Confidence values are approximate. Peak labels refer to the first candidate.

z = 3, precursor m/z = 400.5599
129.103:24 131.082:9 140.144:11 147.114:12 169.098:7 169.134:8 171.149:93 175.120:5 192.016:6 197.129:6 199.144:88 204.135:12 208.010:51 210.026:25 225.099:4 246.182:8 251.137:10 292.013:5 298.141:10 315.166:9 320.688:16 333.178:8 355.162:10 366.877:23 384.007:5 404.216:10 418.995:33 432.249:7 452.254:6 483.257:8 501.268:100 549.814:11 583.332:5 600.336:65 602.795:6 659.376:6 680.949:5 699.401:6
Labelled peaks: 147.11: y1, 204.14: y2, 333.18: y3, 404.22: y4, 501.27: b4, 251.14: b4++, 600.34: b5, 699.40: b6, 129.10: y1-H2O, 315.17: y3-H2O, 483.26: b4-H2O, 298.14: internal PAE, 355.16: internal PAEG
Plausible peptides:
#1 ESK[Carbamidomethyl]VVVPAEGK (confidence 35%)
#2 [Carbamidomethyl]-ESKVVVPAEGK (confidence 25%)
#3 E[Carbamidomethyl]SKVVVPAEGK (confidence 10%)
#4 another sequence or form (confidence 30%)
The site of the modification is ambiguous.
Precursor neutral mass: 1198.658 Da

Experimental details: Proteins were subjected to digestion with trypsin. Acquisition details: instrument LTQ Orbitrap Elite, fragmentation HCD.